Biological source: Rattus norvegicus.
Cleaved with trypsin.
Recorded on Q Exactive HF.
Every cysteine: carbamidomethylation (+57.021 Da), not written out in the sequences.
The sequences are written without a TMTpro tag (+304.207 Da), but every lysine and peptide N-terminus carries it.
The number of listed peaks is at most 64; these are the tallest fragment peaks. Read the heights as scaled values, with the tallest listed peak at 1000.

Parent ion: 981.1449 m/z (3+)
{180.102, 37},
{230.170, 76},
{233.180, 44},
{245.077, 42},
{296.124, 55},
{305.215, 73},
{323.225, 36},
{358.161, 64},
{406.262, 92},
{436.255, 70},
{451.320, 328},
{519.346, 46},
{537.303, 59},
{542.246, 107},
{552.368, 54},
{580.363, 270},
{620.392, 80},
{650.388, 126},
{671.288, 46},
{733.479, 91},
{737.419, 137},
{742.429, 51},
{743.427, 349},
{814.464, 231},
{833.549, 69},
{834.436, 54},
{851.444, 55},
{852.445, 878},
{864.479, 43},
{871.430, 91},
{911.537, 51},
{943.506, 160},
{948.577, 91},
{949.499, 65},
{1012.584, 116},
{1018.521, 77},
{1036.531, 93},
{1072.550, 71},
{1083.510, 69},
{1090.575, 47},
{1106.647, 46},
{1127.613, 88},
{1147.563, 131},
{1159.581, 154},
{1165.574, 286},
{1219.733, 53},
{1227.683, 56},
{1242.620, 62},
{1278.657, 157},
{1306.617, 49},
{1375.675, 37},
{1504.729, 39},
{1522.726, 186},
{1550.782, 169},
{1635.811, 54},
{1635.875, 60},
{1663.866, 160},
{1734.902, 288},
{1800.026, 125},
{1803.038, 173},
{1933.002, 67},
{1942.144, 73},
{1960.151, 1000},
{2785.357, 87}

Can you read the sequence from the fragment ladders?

Precursor m/z 981.1449, charge 3+, neutral mass 2940.413 Da.

Start at 19.018 (water plus a proton) and follow the y series from the C-terminus:
y1 451.320: +432.302 = K(+304.21)
y2 580.363: +129.043 = E
y3 743.427: +163.064 = Y
y4 814.464: +71.037 = A
y5 943.506: +129.042 = E
y6 1072.550: +129.044 = E
y7 1159.581: +87.031 = S
y8 1306.617: +147.036 = M(+15.99)
Step from the last y ion to MH+: 1634.80 = a gap, left open

b series, N-terminal residue first, counted from a proton (1.007):
b1 436.255: +435.248 = M with the terminal +304.21
b2 537.303: +101.048 = T
b3 650.388: +113.085 = L/I
b4 737.419: +87.031 = S
b5 852.445: +115.026 = D
b6 949.499: +97.054 = P
b7 1036.531: +87.032 = S
b8 1165.574: +129.043 = E
b9 1278.657: +113.083 = L/I
b11 1522.726: +244.069 = a mass that would fit D + E, or M(+15.99) + P
b12 1635.811: +113.085 = L/I

Together the steps give MTLSDPSEL[244.069]LM[+15.9949]SEEAYEK, with each open stretch written as its mass. L stands for leucine or isoleucine, which have the same mass.

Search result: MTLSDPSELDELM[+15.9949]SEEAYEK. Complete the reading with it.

244.069 = DE (calculated 244.070)
Its calculated mass is 2940.412 Da, and the precursor gives 2940.413.

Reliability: 99%
Fragment annotation: 451.32 [y1] | 580.36 [y2] | 743.43 [y3] | 814.46 [y4] | 943.51 [y5] | 1072.55 [y6] | 1159.58 [y7] | 1306.62 [y8] | 436.26 [b1] | 537.30 [b2] | 650.39 [b3] | 737.42 [b4] | 852.45 [b5] | 949.50 [b6] | 1036.53 [b7] | 1165.57 [b8] | 1278.66 [b9] | 1522.73 [b11] | 1635.81 [b12] | 1242.62 [y8-CH4SO] | 834.44 [b5-H2O] | 1018.52 [b7-H2O] | 1147.56 [b8-H2O] | 1375.68 [b10-H2O] | 1504.73 [b11-H2O] | 245.08 [internal DE] | 358.16 [internal ELD] | 542.25 [internal PSELD] | 671.29 [internal PSELDE] | 305.22 [intact tag]